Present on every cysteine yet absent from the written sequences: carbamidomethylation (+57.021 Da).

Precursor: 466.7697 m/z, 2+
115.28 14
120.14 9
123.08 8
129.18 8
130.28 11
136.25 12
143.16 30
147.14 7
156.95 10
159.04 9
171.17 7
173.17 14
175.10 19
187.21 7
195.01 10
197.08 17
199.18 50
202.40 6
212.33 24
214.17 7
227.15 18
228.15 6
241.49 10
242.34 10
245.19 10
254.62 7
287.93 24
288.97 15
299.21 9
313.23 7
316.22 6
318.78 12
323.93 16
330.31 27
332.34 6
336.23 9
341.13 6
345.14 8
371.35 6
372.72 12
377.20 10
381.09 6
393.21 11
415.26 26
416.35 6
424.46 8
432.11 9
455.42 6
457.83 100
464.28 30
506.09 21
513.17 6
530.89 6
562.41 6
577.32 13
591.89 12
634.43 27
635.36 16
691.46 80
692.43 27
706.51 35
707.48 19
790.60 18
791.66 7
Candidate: AAVGGLAFAR
Assignment confidence: 99%
Mods: none | Backbone bonds with an ion: 7 of 9 | Species: Methylorubrum extorquens | Neutral mass: 931.525 Da | Order not fixed by the main ion series: F8-A9
Peak assignments: 120.14 imm. F; 143.16 b2; 175.10 y1; 214.17 a3; 299.21 b4; 393.21 y3; 457.83 p-H2O²⁺; 464.28 y4; 577.32 y5; 634.43 y6; 691.46 y7; 692.43 y7+i; 790.60 y8; 791.66 y8+i

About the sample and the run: Origin (species): Methylorubrum extorquens PA1. Sample details: strain: PA1; material: bacterial cells; setting: in planta (Arabidopsis thaliana phyllosphere). Digest: trypsin. Acquisition: HCD on Orbitrap Fusion. Fragment masses are of low resolution, good to about 0.5 m/z.